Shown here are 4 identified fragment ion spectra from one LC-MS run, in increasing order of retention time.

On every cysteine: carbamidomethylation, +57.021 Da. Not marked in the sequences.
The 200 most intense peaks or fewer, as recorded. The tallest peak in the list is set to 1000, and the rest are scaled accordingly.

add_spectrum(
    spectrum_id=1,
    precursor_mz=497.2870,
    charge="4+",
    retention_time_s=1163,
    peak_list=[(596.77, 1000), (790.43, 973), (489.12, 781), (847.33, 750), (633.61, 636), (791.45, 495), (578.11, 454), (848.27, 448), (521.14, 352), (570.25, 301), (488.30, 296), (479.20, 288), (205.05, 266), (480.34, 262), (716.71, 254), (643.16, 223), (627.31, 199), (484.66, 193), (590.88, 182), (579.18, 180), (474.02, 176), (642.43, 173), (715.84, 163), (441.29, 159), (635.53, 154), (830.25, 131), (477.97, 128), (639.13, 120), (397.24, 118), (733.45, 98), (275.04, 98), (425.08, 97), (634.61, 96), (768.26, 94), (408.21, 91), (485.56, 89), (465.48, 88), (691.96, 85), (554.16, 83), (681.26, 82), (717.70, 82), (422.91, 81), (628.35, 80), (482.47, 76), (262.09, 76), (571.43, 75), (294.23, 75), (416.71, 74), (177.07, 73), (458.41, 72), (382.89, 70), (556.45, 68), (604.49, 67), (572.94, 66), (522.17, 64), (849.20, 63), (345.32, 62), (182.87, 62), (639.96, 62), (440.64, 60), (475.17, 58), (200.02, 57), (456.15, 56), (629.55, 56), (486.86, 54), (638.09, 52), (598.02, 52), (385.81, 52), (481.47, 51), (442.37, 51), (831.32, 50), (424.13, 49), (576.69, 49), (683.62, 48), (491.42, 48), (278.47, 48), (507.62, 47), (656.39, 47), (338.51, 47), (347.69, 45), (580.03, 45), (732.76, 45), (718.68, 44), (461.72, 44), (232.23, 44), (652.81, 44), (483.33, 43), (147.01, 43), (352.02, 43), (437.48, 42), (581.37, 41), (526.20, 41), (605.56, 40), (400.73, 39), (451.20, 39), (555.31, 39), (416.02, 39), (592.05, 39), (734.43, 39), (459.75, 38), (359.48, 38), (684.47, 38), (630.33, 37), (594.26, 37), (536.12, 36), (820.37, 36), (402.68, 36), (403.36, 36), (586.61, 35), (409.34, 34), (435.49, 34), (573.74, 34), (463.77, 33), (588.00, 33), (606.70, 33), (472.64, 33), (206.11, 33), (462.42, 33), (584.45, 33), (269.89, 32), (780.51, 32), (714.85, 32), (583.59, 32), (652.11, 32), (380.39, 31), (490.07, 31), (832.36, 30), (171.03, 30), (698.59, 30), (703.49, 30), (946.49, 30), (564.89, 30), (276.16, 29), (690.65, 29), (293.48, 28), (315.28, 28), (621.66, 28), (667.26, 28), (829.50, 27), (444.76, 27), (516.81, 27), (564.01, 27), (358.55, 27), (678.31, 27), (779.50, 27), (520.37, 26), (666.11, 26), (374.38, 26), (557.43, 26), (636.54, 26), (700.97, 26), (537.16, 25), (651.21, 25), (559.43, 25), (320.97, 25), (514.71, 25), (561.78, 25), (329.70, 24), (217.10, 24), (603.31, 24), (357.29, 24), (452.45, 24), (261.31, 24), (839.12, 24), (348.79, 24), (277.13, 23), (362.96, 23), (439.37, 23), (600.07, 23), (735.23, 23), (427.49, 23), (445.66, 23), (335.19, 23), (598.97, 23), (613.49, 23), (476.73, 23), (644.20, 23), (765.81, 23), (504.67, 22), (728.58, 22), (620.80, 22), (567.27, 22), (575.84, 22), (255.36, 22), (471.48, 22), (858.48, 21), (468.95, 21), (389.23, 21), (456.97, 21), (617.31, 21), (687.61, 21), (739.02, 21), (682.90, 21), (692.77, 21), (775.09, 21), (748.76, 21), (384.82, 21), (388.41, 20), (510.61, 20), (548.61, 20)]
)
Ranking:
#1 AQKVEFENPLILLSEKK 99%
PTMs: none
Formula: C91H152N22O27
Order not fixed by the main ion series: A1-Q2, V4-E5, P9-I11, L13-E15
Marked peaks:
ion	m/z
y2	275.04
b8^2	474.02
y12^3	477.97
y9^2	521.14
y10^2	578.11
y15^3	596.77
b11^2	635.53
y11^2	642.43
b12^2	691.96
y12^2	715.84
y14^2	830.25
b8	946.49

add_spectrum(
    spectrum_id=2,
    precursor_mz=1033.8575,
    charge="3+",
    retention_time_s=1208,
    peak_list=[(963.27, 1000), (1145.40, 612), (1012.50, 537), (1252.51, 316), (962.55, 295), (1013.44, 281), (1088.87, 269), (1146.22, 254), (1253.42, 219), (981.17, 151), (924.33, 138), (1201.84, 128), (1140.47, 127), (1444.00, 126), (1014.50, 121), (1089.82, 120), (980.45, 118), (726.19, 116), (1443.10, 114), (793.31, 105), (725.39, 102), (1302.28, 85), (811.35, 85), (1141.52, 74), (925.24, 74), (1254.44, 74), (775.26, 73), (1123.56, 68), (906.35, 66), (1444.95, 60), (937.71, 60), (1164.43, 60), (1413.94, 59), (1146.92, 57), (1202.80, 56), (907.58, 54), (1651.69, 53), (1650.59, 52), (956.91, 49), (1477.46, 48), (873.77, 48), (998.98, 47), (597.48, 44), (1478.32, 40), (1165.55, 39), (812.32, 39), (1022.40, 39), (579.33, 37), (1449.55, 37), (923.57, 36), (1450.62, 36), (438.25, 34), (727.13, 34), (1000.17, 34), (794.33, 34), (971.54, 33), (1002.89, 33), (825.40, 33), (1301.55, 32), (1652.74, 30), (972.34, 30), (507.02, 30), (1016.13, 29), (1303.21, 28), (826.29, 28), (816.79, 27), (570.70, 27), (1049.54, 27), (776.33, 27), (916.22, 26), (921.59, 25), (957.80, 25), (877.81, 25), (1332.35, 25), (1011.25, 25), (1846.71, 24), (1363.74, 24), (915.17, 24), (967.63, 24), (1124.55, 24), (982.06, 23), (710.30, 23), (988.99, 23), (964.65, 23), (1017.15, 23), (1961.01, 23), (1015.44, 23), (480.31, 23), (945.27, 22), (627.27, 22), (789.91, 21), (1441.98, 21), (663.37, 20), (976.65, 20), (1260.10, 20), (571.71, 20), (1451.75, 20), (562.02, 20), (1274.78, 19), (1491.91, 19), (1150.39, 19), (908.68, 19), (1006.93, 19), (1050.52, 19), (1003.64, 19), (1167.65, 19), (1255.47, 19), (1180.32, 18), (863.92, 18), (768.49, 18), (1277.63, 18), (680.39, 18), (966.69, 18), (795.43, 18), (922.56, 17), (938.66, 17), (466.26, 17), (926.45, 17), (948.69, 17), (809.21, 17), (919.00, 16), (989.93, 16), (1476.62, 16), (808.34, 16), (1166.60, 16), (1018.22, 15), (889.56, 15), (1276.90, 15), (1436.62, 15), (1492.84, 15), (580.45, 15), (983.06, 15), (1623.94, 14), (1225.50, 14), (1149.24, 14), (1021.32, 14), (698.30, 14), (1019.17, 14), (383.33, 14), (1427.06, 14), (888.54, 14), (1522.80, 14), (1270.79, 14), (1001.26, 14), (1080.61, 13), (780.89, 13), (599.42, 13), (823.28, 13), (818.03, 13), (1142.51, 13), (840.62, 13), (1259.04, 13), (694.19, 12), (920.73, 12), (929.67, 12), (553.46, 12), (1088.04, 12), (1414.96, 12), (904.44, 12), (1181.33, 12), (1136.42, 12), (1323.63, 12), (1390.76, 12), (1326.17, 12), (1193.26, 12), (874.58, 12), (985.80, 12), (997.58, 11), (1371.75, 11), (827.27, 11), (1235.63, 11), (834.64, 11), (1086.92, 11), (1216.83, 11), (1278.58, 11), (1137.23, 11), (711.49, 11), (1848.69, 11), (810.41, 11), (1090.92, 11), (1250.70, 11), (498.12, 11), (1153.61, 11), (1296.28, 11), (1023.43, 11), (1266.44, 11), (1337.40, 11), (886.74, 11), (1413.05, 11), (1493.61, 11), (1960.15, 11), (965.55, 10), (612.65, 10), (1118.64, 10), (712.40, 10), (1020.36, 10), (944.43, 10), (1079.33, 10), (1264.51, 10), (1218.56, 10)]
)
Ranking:
#1 TLPDAVTIIDPKEEQPVLQPM[Oxidation]SQDYGAK 99%
PTMs: oxidation on M21
Formula: C136H219N33O47S
Order not fixed by the main ion series: T1-L2, P3-A5, D10-Q15, P16-L18, P20-D24, Y25-K28
Marked peaks:
ion	m/z
y4	438.25
y13^2	725.39
y19^3	726.19
b8-H2O	793.31
b8-H2O iso1	794.33
b8	811.35
b8 iso1	812.32
b9-H2O	906.35
b9 or b17^2	924.33
y26^3	962.55
b18^2	980.45
y9	1012.50
y9 iso1	1013.44
y19^2	1088.87
y10	1140.47
y10 iso1	1141.52
y20^2	1145.40
y21^2	1201.84
y22^2	1252.51
y23^2	1301.55
y26^2	1443.10
y13	1449.55
y13 iso1	1450.62

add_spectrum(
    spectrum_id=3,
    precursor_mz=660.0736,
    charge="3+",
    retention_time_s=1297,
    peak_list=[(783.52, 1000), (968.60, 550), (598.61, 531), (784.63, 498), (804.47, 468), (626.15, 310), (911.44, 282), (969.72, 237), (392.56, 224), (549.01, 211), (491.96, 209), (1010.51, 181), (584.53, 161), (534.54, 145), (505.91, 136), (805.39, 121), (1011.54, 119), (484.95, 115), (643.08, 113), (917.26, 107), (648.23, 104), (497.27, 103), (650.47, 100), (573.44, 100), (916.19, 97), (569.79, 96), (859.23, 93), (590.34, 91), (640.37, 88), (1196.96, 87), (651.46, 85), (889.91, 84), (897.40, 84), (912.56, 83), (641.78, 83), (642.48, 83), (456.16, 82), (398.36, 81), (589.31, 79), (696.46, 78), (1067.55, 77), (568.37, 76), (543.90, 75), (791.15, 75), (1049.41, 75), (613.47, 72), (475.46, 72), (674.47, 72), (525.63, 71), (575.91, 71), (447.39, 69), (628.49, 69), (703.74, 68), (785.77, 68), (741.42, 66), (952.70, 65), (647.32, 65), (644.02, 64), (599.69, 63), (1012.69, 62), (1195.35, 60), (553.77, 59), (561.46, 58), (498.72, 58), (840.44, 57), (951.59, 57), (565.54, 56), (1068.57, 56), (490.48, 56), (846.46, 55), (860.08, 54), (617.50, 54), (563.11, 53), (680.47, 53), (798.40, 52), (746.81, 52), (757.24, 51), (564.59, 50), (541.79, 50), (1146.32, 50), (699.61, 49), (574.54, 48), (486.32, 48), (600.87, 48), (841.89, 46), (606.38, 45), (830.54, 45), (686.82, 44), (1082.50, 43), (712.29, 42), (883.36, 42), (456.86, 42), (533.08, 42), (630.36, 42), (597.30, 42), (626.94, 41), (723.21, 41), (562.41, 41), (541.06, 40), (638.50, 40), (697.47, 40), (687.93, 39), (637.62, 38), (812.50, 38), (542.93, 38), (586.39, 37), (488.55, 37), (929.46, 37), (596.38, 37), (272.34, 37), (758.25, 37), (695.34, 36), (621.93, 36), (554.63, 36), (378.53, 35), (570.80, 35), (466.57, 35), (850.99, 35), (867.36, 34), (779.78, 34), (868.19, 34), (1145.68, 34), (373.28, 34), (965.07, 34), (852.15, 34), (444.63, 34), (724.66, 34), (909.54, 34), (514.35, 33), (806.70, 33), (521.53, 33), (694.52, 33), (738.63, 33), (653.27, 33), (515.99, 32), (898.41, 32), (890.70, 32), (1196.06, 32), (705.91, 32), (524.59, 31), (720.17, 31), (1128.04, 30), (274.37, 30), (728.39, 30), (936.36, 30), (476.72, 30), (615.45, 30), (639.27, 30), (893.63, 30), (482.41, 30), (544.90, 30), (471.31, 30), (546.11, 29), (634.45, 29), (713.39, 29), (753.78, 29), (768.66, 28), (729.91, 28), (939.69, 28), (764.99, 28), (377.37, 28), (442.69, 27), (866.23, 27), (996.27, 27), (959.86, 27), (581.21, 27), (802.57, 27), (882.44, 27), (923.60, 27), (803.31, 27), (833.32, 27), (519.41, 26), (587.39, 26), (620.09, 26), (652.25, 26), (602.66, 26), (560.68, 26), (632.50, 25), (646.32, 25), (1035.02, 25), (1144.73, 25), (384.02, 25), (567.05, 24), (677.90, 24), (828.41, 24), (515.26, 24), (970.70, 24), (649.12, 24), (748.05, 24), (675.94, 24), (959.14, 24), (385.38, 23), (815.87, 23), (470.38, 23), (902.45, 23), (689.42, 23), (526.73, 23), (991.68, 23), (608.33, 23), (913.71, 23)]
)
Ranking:
#1 VKAVVAGASGGIGQPLSLLLK 99%
PTMs: none
Formula: C90H160N24O25
Order not fixed by the main ion series: V1-V4, G7-A8, S9-G10, Q14-L16, L19-K21
Marked peaks:
ion	m/z
y3	373.28
b9^2 or y7^2	392.56
b4	398.36
y9^2	484.95
y4	486.32
b5	497.27
b12^2	505.91
b13^2	534.54
b6	568.37
y11^2	569.79
y5	573.44
y5 iso1	574.54
y12^2 or b14^2	598.61
y13^2	641.78
b8	696.46
b8 iso1	697.47
y7 or b9	783.52
b11	897.40
b11 iso1	898.41
y8	911.44
y8 iso1	912.56
y9	968.60
y9 iso1	969.72
b12	1010.51
b12 iso1	1011.54

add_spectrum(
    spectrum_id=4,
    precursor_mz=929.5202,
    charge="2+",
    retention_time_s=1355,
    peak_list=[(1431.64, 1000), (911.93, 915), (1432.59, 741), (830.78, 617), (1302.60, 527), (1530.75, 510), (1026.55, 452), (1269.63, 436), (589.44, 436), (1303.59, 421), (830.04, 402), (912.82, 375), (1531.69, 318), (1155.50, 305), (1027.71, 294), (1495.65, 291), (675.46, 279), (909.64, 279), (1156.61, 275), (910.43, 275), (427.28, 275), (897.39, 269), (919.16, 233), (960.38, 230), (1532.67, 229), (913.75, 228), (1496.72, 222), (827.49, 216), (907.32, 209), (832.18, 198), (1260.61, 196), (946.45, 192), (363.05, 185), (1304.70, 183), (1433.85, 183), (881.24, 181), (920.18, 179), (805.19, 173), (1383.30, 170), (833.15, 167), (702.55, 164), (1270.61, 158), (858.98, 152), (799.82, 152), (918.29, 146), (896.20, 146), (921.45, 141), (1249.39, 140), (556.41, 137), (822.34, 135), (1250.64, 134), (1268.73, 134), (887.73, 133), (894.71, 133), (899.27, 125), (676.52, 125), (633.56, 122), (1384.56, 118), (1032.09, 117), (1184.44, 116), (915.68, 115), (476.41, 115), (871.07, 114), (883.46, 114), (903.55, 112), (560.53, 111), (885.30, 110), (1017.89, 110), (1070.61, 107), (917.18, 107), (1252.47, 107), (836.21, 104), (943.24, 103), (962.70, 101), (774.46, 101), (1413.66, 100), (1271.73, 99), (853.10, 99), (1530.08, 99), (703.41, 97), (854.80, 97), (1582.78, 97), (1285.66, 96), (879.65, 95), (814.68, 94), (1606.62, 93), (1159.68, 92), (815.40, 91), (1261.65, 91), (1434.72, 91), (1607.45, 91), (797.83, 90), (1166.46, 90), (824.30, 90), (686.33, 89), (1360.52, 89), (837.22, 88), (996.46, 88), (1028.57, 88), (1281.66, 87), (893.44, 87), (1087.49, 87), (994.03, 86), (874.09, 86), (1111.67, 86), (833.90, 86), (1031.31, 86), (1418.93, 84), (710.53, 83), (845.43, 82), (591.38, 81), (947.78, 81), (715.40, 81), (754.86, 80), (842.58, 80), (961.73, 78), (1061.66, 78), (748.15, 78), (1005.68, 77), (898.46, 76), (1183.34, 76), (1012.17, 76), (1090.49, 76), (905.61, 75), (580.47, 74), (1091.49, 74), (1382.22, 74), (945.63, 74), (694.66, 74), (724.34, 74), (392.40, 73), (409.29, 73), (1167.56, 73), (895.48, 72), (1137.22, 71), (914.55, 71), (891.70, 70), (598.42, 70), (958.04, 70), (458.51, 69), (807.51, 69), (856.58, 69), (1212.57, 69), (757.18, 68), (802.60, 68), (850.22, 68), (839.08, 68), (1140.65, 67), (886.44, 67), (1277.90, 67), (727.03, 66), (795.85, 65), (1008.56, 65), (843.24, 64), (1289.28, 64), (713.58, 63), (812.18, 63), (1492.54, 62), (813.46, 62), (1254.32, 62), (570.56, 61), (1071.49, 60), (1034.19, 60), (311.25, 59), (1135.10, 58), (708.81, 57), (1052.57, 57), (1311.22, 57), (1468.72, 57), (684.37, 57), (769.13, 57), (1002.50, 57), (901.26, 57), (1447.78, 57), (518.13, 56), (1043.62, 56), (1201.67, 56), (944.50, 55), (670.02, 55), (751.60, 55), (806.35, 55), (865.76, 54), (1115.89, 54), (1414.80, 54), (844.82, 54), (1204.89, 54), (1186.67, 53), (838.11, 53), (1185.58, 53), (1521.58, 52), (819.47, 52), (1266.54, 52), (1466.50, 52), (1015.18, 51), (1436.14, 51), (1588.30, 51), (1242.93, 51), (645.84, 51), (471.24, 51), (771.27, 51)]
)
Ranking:
#1 AQKVEFENPLILLSEK 99%
PTMs: none
Formula: C85H140N20O26
Order not fixed by the main ion series: A1-Q2, P9-L10, E15-K16
Marked peaks:
ion	m/z
b3-NH3	311.25
y3	363.05
b4-H2O	409.29
b4	427.28
b5	556.41
y5	589.44
y6-H2O	684.37
b6-NH3	686.33
y6	702.55
y7 or b7-NH3	815.40
y14^2	830.04
b7	832.18
b8	946.45
y9-H2O	1008.56
y9	1026.55
y9 iso1	1027.71
y10	1155.50
b11	1269.63
b11 iso1	1270.61
y11	1302.60
y11 iso1	1303.59
y12	1431.64
y12 iso1	1432.59
b13	1495.65
b13 iso1	1496.72
y13	1530.75
y13 iso1	1531.69
b14	1582.78

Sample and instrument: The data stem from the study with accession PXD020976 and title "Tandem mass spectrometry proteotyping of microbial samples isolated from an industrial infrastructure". The proteins underwent trypsin digestion. What were the spectra measured on? LTQ Orbitrap. MS2 resolution: low (0.5 m/z tolerance).